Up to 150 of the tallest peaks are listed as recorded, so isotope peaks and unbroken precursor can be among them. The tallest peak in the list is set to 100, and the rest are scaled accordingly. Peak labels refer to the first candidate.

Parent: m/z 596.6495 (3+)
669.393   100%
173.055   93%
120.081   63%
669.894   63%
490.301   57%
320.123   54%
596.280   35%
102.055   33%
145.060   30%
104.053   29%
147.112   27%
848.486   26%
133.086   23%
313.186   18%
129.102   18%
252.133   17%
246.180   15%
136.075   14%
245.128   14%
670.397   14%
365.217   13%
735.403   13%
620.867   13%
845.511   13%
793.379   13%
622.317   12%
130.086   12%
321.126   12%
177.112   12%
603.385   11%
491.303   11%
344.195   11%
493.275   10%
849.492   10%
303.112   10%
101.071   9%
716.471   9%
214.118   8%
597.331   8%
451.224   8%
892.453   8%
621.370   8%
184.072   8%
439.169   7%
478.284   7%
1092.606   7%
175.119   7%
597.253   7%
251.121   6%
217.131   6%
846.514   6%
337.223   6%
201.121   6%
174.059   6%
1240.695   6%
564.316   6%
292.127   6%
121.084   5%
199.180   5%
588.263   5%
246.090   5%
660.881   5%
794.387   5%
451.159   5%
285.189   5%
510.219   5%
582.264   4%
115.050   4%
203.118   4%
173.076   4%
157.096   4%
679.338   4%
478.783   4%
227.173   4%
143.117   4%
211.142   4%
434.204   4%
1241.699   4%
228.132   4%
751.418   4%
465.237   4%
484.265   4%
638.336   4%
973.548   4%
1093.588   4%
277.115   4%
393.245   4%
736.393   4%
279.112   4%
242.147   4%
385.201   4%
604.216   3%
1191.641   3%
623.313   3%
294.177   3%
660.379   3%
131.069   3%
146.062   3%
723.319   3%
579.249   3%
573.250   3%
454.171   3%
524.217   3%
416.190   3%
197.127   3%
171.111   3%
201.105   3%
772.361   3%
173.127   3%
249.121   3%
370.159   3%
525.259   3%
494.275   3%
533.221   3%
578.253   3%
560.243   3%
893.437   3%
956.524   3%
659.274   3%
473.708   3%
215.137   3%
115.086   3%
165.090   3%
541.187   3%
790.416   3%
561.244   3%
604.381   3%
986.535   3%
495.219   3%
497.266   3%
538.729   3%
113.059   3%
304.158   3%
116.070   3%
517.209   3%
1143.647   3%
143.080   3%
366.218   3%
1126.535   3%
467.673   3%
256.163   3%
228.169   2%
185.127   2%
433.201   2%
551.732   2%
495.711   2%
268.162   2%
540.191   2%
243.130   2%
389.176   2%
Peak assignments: y1 +K at 147.112, y2 +V at 246.180, y3 +F at 393.245, y3^2 at 197.127, y4 +P at 490.301, y5 +I at 603.385, y6 +L at 716.471, y7 +E at 845.511, y11^2 at 620.867, y12^2 +P at 669.393, b1 +(carb)-E at 173.055, b2 +F at 320.123, b3 +M at 451.159, y1-18 at 129.102, y1-17 at 130.086, y2-18 at 228.169, y8-18^2 at 478.284, y12-17^2 at 660.881, a1 at 145.060, a2 at 292.127, GL-28 internal at 143.117, GL internal at 171.111, LI-28 internal at 199.180, IP internal at 211.142, PF-28 internal at 217.131, LI internal at 227.173, LQ internal at 242.147, PF internal at 245.128, PPG internal at 252.133, PFV internal at 344.195, PPGL internal at 365.217, PPGLQ internal at 493.275, PPGLQE internal at 622.317, Imm-Q at 101.071, Imm-E at 102.055, Imm-M at 104.053, Imm-F at 120.081, Imm-F iso1 at 121.084, a1 iso1 at 146.062, b1 iso1 at 174.059, b2 iso1 at 321.126, PPGL internal iso1 at 366.218, y8-18^2 iso1 at 478.783, y4 iso1 at 491.303, PPGLQ internal iso1 at 494.275, y11^2 iso1 at 621.370, y12^2 iso1 at 669.894, y12^2 iso2 at 670.397, y7 iso1 at 846.514
Best candidate: (carb)-EFMPPGLQELIPFVK - 99%
Formula: C85H130N18O22S; Precursor error: -3.4 ppm; Share of listed intensity explained: 62%; Backbone bonds with an ion: 11 of 14; Species: Homo sapiens; Precursor neutral mass: 1786.927 Da; Residues the ladder does not order: P5-Q8

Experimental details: Organism(s): Homo sapiens. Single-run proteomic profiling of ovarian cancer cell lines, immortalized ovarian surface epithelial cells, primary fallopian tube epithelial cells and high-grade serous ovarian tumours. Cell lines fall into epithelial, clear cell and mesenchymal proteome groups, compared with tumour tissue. Conditions of this sample: material: cell line; strain: 59M. Proteolytic enzyme: trypsin. MS2 fragmentation method: HCD.